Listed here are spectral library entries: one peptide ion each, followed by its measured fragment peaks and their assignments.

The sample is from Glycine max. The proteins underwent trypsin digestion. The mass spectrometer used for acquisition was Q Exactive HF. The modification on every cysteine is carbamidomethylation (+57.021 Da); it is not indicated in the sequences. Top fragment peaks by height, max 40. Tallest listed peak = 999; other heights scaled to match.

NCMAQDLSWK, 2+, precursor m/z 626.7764
[
1148.490   71
978.469   257 y8
847.429   423 y7
776.394   150 y6
759.368   108 y6-NH3
648.334   165 y5
533.308   191 y4
446.170   87 internal-MAQD
420.224   372 y3
406.120   176 b3
333.192   310 y2
330.057   71
315.129   64 internal-AQD
315.112   67
298.082   62
275.080   773 b2
264.084   72
258.054   144 b2-NH3
247.086   165 a2
244.093   66 internal-QD
230.060   70
216.080   172
199.181   69
175.119   72
159.091   220 W immonium
158.092   74
147.113   290 y1
143.118   77
136.076   146
133.043   150 C(cam) immonium
132.077   999
130.086   150 y1-NH3
129.102   248 y1-H2O
120.081   110
115.050   180
104.053   214 M immonium
101.071   85 Q immonium
98.024   101
88.040   275 D immonium
87.056   227 a1
]
Confidence: confident, 99%

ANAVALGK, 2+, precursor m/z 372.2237
[
558.362   167 y6
539.281   210
519.240   86
487.324   107 y5
388.255   454 y4
356.071   101
317.218   210 y3
311.171   369
292.129   174
286.009   165
285.010   85
257.124   86 b3
248.160   303
242.150   192 internal-AVA
212.103   122
204.134   590 y2
199.180   113
186.123   143 y2-H2O
186.087   466 b2
181.097   103
177.102   884
175.119   100
171.113   132
169.060   255 b2-NH3
158.092   118 a2
157.133   85
147.113   341 y1
141.066   239
136.075   369
130.086   184 y1-NH3
129.102   531 y1-H2O
120.081   999
110.072   88
99.056   120
91.058   257
86.097   854 L/I immonium
84.081   401 K-NH3 immonium
73.048   115
72.082   494 V immonium
70.066   318
]
Confidence: confident, 99%

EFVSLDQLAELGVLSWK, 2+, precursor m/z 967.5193
[
1558.836   244 y14
1418.750   125
1359.720   106
1358.735   247 y12
1177.604   133
1163.571   455
1002.561   446 y9
977.497   120
931.529   251 y8
876.443   114
822.410   126
802.479   283 y7
761.407   262
723.335   140
689.398   349 y6
679.379   509
652.293   104
591.305   94
533.311   503 y4
524.236   104
479.260   219
445.209   108 b4-H2O
427.198   295
420.222   573 y3
405.160   76
358.173   101 b3-H2O
333.191   257 y2
277.118   932 b2
274.119   75 internal-SW
259.109   221 b2-H2O
249.123   999 a2
231.112   145
226.119   342
201.123   108 internal-SL
187.108   74 internal-VS
175.119   238
173.128   143 internal-SL-CO
159.091   355 W immonium
147.112   143 y1
136.075   222
]
Confidence: confident, 99%